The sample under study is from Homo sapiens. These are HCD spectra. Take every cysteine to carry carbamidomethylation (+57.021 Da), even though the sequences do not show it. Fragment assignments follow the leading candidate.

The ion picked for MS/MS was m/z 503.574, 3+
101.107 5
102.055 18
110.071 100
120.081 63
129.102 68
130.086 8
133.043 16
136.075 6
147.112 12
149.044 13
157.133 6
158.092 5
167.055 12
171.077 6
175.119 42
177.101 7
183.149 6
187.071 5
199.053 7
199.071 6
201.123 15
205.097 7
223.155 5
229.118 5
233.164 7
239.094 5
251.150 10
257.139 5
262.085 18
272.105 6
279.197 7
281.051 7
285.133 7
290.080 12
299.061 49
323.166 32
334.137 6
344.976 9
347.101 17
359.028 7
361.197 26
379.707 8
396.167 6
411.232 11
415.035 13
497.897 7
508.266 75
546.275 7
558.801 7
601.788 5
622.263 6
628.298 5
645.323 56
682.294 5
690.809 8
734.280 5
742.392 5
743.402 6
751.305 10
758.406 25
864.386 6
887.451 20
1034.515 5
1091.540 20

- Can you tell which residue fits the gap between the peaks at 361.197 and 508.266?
  The difference is 147.069, which corresponds to phenylalanine (F), residue mass 147.068.

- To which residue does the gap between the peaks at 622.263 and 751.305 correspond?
  Difference 129.042, in line with glutamate (E) (residue mass 129.043).

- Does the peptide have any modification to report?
  The answer is no.

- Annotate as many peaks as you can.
  * 175.119 = y1+ +R
* 361.197 = y2+ +W
* 508.266 = y3+ +F
* 645.323 = y4+ +H
* 323.166 = y4++
* 758.406 = y5+ +L
* 379.707 = y5++
* 887.451 = y6+ +E
* 1034.515 = y7+ +F
* 1091.540 = y8+ +G
* 546.275 = y8++
* 690.809 = y10++ +CE
* 622.263 = b5+
* 751.305 = b6+ +E
* 864.386 = b7+ +L
* 158.092 = y1-NH3+
* 628.298 = y4-NH3+
* 601.788 = y9-H2O++
* 682.294 = y10-NH3++
* 272.105 = b2-NH3+
* 734.280 = b6-NH3+
* 101.107 = a1+
* 497.897 = prec-NH3+++
* 177.101 = int GF-CO
* 187.071 = int EG
* 205.097 = int GF
* 223.155 = int LH-CO
* 251.150 = int LH
* 257.139 = int HF-CO
* 262.085 = int CE-CO
* 285.133 = int HF
* 290.080 = int CE
* 334.137 = int EGF
* 347.101 = int CEG
* 102.055 = Imm-E
* 110.071 = Imm-H
* 120.081 = Imm-F
* 133.043 = Imm-C(cam)

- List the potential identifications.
  KCEGFELHFWR 99%

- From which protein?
  Testin (TES, Q9UGI8), residues 28 to 38.

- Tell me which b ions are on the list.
  b5, b6 and b7.

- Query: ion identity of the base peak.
  m/z 110.071 is labelled Imm-H, which refers to the immonium ion of histidine.